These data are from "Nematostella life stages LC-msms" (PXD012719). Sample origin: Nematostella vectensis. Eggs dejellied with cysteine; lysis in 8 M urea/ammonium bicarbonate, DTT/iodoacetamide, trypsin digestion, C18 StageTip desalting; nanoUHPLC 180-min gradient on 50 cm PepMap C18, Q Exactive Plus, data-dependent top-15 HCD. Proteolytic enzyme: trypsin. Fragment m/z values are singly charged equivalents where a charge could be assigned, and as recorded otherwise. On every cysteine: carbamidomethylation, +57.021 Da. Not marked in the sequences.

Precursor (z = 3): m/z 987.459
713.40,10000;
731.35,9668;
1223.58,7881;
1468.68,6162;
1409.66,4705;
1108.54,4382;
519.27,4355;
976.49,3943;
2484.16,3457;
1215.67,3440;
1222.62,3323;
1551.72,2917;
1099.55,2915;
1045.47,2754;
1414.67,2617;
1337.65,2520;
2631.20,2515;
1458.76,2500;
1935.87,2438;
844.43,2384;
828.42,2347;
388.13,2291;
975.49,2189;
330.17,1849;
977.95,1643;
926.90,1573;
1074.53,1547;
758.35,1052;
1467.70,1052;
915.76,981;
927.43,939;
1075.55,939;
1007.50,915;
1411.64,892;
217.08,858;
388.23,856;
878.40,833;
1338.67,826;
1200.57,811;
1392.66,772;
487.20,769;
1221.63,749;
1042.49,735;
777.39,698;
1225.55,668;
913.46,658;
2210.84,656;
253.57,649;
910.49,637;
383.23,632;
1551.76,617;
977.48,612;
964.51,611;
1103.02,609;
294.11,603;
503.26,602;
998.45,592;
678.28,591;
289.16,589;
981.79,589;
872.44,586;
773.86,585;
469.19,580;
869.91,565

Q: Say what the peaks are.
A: 519.27 -> y4+; 731.35 -> y6+ +PD; 844.43 -> y7+ +L; 1007.50 -> y8+ +Y; 1108.54 -> y9+ +T; 1223.58 -> y10+ +D; 1409.66 -> y11+ +W; 773.86 -> y12++ +H; 1045.47 -> y16++; 2484.16 -> y20+; 2631.20 -> y21+ +F; 217.08 -> b2+ +TD; 330.17 -> b3+ +I; 758.35 -> b7+; 1099.55 -> b10+ +LID; 1414.67 -> b12+ +WE; 1551.72 -> b13+ +H; 1935.87 -> b16-H2O+; 981.79 -> p-NH3+++

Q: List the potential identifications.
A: TDIFSGHLIDWEHWDTYLPDLACR (0.99)

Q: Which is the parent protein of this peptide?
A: Uncharacterized protein (NEMVEDRAFT_v1g208345, A7S8B3), residues 220 to 243.

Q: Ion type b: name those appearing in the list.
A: b2, b3, b7, b10, b12 and b13.

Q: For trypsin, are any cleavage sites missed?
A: No, none.